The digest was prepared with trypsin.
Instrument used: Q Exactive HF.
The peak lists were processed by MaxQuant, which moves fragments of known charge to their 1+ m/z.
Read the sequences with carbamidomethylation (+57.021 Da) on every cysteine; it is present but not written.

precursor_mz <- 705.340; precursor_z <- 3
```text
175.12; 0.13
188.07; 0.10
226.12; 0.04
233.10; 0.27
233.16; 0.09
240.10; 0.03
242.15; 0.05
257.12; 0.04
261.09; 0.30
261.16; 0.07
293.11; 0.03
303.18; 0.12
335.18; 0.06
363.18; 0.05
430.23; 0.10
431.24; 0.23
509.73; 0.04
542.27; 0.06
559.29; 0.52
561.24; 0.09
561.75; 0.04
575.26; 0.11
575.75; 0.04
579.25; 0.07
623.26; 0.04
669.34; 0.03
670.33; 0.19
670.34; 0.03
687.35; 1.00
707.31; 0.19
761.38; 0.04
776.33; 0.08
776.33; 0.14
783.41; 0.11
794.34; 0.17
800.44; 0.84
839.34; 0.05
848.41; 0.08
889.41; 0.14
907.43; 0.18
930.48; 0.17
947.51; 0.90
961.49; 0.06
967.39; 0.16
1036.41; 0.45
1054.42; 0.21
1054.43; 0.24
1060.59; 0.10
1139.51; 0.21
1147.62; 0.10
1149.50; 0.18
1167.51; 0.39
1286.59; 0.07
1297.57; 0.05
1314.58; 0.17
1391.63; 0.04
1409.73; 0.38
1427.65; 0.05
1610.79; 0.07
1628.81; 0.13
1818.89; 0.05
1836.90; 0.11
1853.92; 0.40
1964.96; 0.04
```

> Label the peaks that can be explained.
175.12 is y1 +R | 303.18 is y2 +Q | 431.24 is y3 +Q | 559.29 is y4 +Q | 687.35 is y5 +Q | 800.44 is y6 +L | 947.51 is y7 +F | 1060.59 is y8 +L | 1147.62 is y9 +S | 1628.81 is y13 | 1853.92 is y15 +PQ | 261.09 is b2 +ME | 623.26 is b5 +PQH | 839.34 is b7 +SE | 967.39 is b8 +Q | 1054.42 is b9 +S | 1167.51 is b10 +L | 1314.58 is b11 +F | 1427.65 is b12 +L | 542.27 is y4-NH3 | 670.33 is y5-NH3 | 783.41 is y6-NH3 | 930.48 is y7-NH3 | 1610.79 is y13-H2O | 1836.90 is y15-NH3 | 1964.96 is y16-H2O | 1036.41 is b9-H2O | 1149.50 is b10-H2O | 575.75 is b10-NH3^2 | 233.10 is a2 | 1139.51 is a10 | 1286.59 is a11 | 226.12 is int PQ | 233.16 is int LF-CO | 242.15 is int LQ | 257.12 is int QQ | 261.16 is int LF | 363.18 is int PQH | 579.25 is int PQHSE | 707.31 is int PQHSEQ

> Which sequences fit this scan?
#1 MEPQHSEQSLFLQQQQR (prob. 0.99)

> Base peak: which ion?
For m/z 687.35, the assignment is y5: the last 5 residues (QQQQR), charge 1+.